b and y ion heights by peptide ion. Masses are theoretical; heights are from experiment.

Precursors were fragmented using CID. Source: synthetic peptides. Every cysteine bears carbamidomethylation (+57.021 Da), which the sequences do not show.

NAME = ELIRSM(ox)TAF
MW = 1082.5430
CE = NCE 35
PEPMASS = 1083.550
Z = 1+
| m/z | I(rel) | annotation |
| ----- | ----- | ----- |
| 338.171 | 9 | y3 |
| 356.218 | 7 | b3 |
| 485.206 | 193 | y4 |
| 512.319 | 523 | b4 |
| 572.238 | 44 | y5 |
| 599.351 | 172 | b5 |
| 728.340 | 72 | y6 |
| 746.387 | 76 | b6 |
| 841.424 | 90 | y7 |
| 847.434 | 121 | b7 |
| 918.471 | 959 | b8 |
| 954.508 | 999 | y8 |

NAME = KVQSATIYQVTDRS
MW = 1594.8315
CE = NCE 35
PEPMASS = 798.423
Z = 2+
| m/z | I(rel) | annotation |
| ----- | ----- | ----- |
| 228.171 | 8 | b2 |
| 262.151 | 82 | y2 |
| 356.229 | 33 | b3 |
| 377.178 | 33 | y3 |
| 443.261 | 27 | b4 |
| 446.250 | 4 | b8++ |
| 478.226 | 123 | y4 |
| 491.254 | 32 | y8++ |
| 510.280 | 13 | b9++ |
| 514.298 | 111 | b5 |
| 577.294 | 120 | y5 |
| 577.296 | 120 | y10++ |
| 610.338 | 19 | b11++ |
| 615.346 | 66 | b6 |
| 667.851 | 13 | b12++ |
| 684.841 | 65 | y12++ |
| 705.353 | 166 | y6 |
| 728.430 | 241 | b7 |
| 734.376 | 64 | y13++ |
| 745.902 | 999 | b13++ |
| 868.416 | 554 | y7 |
| 891.493 | 76 | b8 |
| 981.500 | 216 | y8 |
| 1019.552 | 53 | b9 |
| 1082.548 | 485 | y9 |
| 1118.620 | 96 | b10 |
| 1153.585 | 149 | y10 |
| 1219.668 | 18 | b11 |
| 1240.617 | 338 | y11 |
| 1334.695 | 86 | b12 |
| 1368.675 | 238 | y12 |
| 1467.744 | 140 | y13 |

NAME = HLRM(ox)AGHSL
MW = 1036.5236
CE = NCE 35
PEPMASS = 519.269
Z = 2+
| m/z | I(rel) | annotation |
| ----- | ----- | ----- |
| 207.111 | 8 | y4++ |
| 219.134 | 60 | y2 |
| 242.629 | 10 | y5++ |
| 251.150 | 225 | b2 |
| 277.647 | 8 | b4++ |
| 356.193 | 31 | y3 |
| 407.251 | 26 | b3 |
| 410.206 | 999 | b7++ |
| 413.214 | 182 | y4 |
| 450.740 | 91 | y8++ |
| 453.722 | 899 | b8++ |
| 484.251 | 72 | y5 |
| 554.287 | 18 | b4 |
| 625.324 | 128 | b5 |
| 631.287 | 34 | y6 |
| 682.345 | 126 | b6 |
| 787.388 | 339 | y7 |
| 819.404 | 171 | b7 |
| 900.472 | 40 | y8 |

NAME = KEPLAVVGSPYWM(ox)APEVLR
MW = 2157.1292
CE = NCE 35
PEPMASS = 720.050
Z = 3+
| m/z | I(rel) | annotation |
| ----- | ----- | ----- |
| 258.145 | 19 | b2 |
| 258.661 | 19 | y4++ |
| 270.163 | 9 | b5++ |
| 288.203 | 55 | y2 |
| 307.187 | 56 | y5++ |
| 342.706 | 38 | y6++ |
| 355.198 | 8 | b3 |
| 369.231 | 14 | b7++ |
| 387.271 | 48 | y3 |
| 397.742 | 20 | b8++ |
| 416.223 | 67 | y7++ |
| 441.258 | 20 | b9++ |
| 468.282 | 50 | b4 |
| 509.263 | 334 | y8++ |
| 516.314 | 51 | y4 |
| 539.319 | 102 | b5 |
| 571.316 | 60 | b11++ |
| 590.795 | 64 | y9++ |
| 613.367 | 986 | y5 |
| 638.387 | 588 | b6 |
| 639.321 | 999 | y10++ |
| 664.356 | 250 | b12++ |
| 682.837 | 150 | y11++ |
| 684.404 | 815 | y6 |
| 711.348 | 326 | y12++ |
| 737.456 | 491 | b7 |
| 737.874 | 491 | b13++ |
| 760.882 | 758 | y13++ |
| 773.392 | 540 | b14++ |
| 794.477 | 83 | b8 |
| 810.416 | 116 | y14++ |
| 831.439 | 512 | y7 |
| 845.935 | 27 | y15++ |
| 881.509 | 350 | b9 |
| 886.440 | 50 | b16++ |
| 902.477 | 12 | y16++ |
| 935.974 | 121 | b17++ |
| 951.003 | 139 | y17++ |
| 978.562 | 12 | b10 |
| 992.516 | 128 | b18++ |
| 1015.524 | 28 | y18++ |
| 1017.519 | 173 | y8 |
| 1141.625 | 192 | b11 |
| 1180.582 | 56 | y9 |
| 1277.635 | 80 | y10 |
| 1327.704 | 38 | b12 |
| 1364.667 | 10 | y11 |
| 1421.688 | 29 | y12 |
| 1474.740 | 22 | b13 |
| 1545.777 | 32 | b14 |

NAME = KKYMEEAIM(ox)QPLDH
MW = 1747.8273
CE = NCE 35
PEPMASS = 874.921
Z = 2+
| m/z | I(rel) | annotation |
| ----- | ----- | ----- |
| 257.197 | 25 | b2 |
| 271.104 | 59 | y2 |
| 384.188 | 25 | y3 |
| 420.261 | 34 | b3 |
| 435.213 | 11 | y7++ |
| 481.241 | 596 | y4 |
| 497.257 | 8 | b8++ |
| 535.253 | 7 | y9++ |
| 551.301 | 90 | b4 |
| 570.775 | 9 | b9++ |
| 609.299 | 73 | y5 |
| 634.804 | 20 | b10++ |
| 665.294 | 9 | y11++ |
| 680.344 | 190 | b5 |
| 683.331 | 24 | b11++ |
| 739.873 | 66 | b12++ |
| 746.826 | 22 | y12++ |
| 756.334 | 416 | y6 |
| 797.386 | 999 | b13++ |
| 809.386 | 292 | b6 |
| 810.873 | 632 | y13++ |
| 869.419 | 10 | y7 |
| 880.423 | 72 | b7 |
| 940.456 | 329 | y8 |
| 993.507 | 567 | b8 |
| 1069.498 | 261 | y9 |
| 1140.543 | 308 | b9 |
| 1198.541 | 185 | y10 |
| 1268.601 | 629 | b10 |
| 1329.581 | 170 | y11 |
| 1365.654 | 22 | b11 |
| 1478.738 | 141 | b12 |
| 1492.645 | 281 | y12 |
| 1593.765 | 525 | b13 |
| 1620.740 | 12 | y13 |

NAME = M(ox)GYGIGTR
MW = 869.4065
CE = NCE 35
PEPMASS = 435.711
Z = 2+
| m/z | I(rel) | annotation |
| ----- | ----- | ----- |
| 175.119 | 30 | y1 |
| 205.064 | 201 | b2 |
| 223.640 | 5 | y4++ |
| 252.150 | 1 | y5++ |
| 276.167 | 62 | y2 |
| 333.188 | 796 | y3 |
| 362.193 | 7 | y7++ |
| 368.127 | 514 | b3 |
| 425.149 | 88 | b4 |
| 446.272 | 156 | y4 |
| 503.294 | 999 | y5 |
| 538.233 | 239 | b5 |
| 595.254 | 22 | b6 |
| 666.357 | 240 | y6 |
| 696.302 | 13 | b7 |
| 723.378 | 119 | y7 |

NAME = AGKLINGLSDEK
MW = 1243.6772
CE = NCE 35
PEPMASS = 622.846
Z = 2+
| m/z | I(rel) | annotation |
| ----- | ----- | ----- |
| 257.161 | 178 | b3 |
| 276.155 | 349 | y2 |
| 299.190 | 28 | b6++ |
| 370.245 | 511 | b4 |
| 384.242 | 330 | b8++ |
| 391.182 | 185 | y3 |
| 438.227 | 51 | y8++ |
| 478.214 | 220 | y4 |
| 483.329 | 563 | b5 |
| 485.272 | 76 | b10++ |
| 558.817 | 693 | y10++ |
| 587.327 | 363 | y11++ |
| 591.298 | 293 | y5 |
| 597.372 | 183 | b6 |
| 648.320 | 357 | y6 |
| 654.393 | 22 | b7 |
| 762.363 | 782 | y7 |
| 767.477 | 103 | b8 |
| 854.509 | 71 | b9 |
| 875.447 | 999 | y8 |
| 969.536 | 928 | b10 |
| 988.531 | 657 | y9 |
| 1098.579 | 148 | b11 |
| 1116.626 | 96 | y10 |
| 1173.647 | 6 | y11 |

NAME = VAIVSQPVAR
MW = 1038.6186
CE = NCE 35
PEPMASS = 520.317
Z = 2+
| m/z | I(rel) | annotation |
| ----- | ----- | ----- |
| 171.113 | 86 | b2 |
| 175.119 | 45 | y1 |
| 246.156 | 58 | y2 |
| 284.197 | 304 | b3 |
| 329.188 | 45 | y6++ |
| 345.224 | 26 | y3 |
| 378.722 | 23 | y7++ |
| 383.265 | 345 | b4 |
| 435.264 | 653 | y8++ |
| 442.277 | 648 | y4 |
| 470.297 | 209 | b5 |
| 570.336 | 348 | y5 |
| 598.356 | 721 | b6 |
| 657.368 | 999 | y6 |
| 695.409 | 6 | b7 |
| 756.436 | 592 | y7 |
| 794.477 | 44 | b8 |
| 865.514 | 66 | b9 |
| 869.520 | 207 | y8 |
| 940.557 | 27 | y9 |

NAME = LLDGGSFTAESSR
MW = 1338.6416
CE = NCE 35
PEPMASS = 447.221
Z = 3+
| m/z | I(rel) | annotation |
| ----- | ----- | ----- |
| 175.095 | 49 | y3++ |
| 175.119 | 49 | y1 |
| 227.175 | 110 | b2 |
| 239.616 | 13 | y4++ |
| 262.151 | 10 | y2 |
| 275.135 | 71 | y5++ |
| 325.659 | 74 | y6++ |
| 342.202 | 33 | b3 |
| 349.183 | 143 | y3 |
| 399.193 | 35 | y7++ |
| 399.224 | 35 | b4 |
| 456.245 | 17 | b5 |
| 471.220 | 6 | y9++ |
| 478.226 | 212 | y4 |
| 499.731 | 32 | y10++ |
| 543.277 | 32 | b6 |
| 549.263 | 999 | y5 |
| 557.244 | 170 | y11++ |
| 613.786 | 28 | y12++ |
| 650.310 | 21 | y6 |
| 690.346 | 86 | b7 |
| 791.393 | 62 | b8 |
| 797.379 | 4 | y7 |
| 862.430 | 27 | b9 |
| 884.411 | 1 | y8 |
| 991.473 | 1 | b10 |

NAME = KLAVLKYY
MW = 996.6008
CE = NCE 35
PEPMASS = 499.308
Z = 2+
| m/z | I(rel) | annotation |
| ----- | ----- | ----- |
| 182.081 | 137 | y1 |
| 242.186 | 214 | b2 |
| 263.192 | 1 | b5++ |
| 313.223 | 62 | b3 |
| 327.239 | 14 | b6++ |
| 343.200 | 10 | y5++ |
| 345.145 | 586 | y2 |
| 378.718 | 5 | y6++ |
| 408.771 | 538 | b7++ |
| 412.292 | 263 | b4 |
| 435.260 | 12 | y7++ |
| 473.239 | 233 | y3 |
| 525.376 | 348 | b5 |
| 586.324 | 313 | y4 |
| 653.471 | 715 | b6 |
| 685.392 | 205 | y5 |
| 756.429 | 999 | y6 |
| 816.534 | 241 | b7 |
| 869.513 | 788 | y7 |

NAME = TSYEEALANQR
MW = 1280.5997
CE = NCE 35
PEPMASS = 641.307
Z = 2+
| m/z | I(rel) | annotation |
| ----- | ----- | ----- |
| 189.087 | 7 | b2 |
| 301.174 | 1 | y5++ |
| 303.178 | 125 | y2 |
| 336.693 | 2 | y6++ |
| 352.150 | 26 | b3 |
| 401.214 | 19 | y7++ |
| 417.220 | 788 | y3 |
| 465.736 | 4 | y8++ |
| 481.193 | 113 | b4 |
| 488.258 | 999 | y4 |
| 547.267 | 402 | y9++ |
| 590.783 | 36 | y10++ |
| 601.342 | 547 | y5 |
| 610.235 | 384 | b5 |
| 672.379 | 339 | y6 |
| 681.273 | 170 | b6 |
| 794.357 | 366 | b7 |
| 801.421 | 295 | y7 |
| 865.394 | 355 | b8 |
| 930.464 | 155 | y8 |
| 979.437 | 61 | b9 |
| 1093.527 | 68 | y9 |
| 1107.495 | 53 | b10 |
| 1180.559 | 1 | y10 |

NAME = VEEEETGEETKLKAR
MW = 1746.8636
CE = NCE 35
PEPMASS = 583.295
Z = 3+
| m/z | I(rel) | annotation |
| ----- | ----- | ----- |
| 175.119 | 3 | y1 |
| 229.118 | 110 | b2 |
| 244.171 | 1 | y4++ |
| 246.156 | 5 | y2 |
| 308.219 | 2 | y5++ |
| 358.161 | 22 | b3 |
| 358.742 | 24 | y6++ |
| 374.251 | 7 | y3 |
| 423.264 | 10 | y7++ |
| 487.203 | 25 | b4 |
| 487.335 | 25 | y4 |
| 516.296 | 55 | y9++ |
| 566.820 | 80 | y10++ |
| 615.430 | 2 | y5 |
| 616.246 | 8 | b5 |
| 631.275 | 112 | b11++ |
| 631.341 | 112 | y11++ |
| 687.817 | 23 | b12++ |
| 695.862 | 316 | y12++ |
| 716.478 | 7 | y6 |
| 717.294 | 7 | b6 |
| 751.865 | 289 | b13++ |
| 760.384 | 999 | y13++ |
| 774.315 | 3 | b7 |
| 787.383 | 4 | b14++ |
| 824.905 | 323 | y14++ |
| 845.520 | 6 | y7 |
| 903.358 | 3 | b8 |
| 974.563 | 1 | y8 |
| 1031.584 | 2 | y9 |
| 1032.400 | 3 | b9 |
| 1132.632 | 2 | y10 |
| 1133.448 | 1 | b10 |
| 1261.543 | 1 | b11 |
| 1261.675 | 1 | y11 |
| 1374.627 | 1 | b12 |
| 1390.717 | 1 | y12 |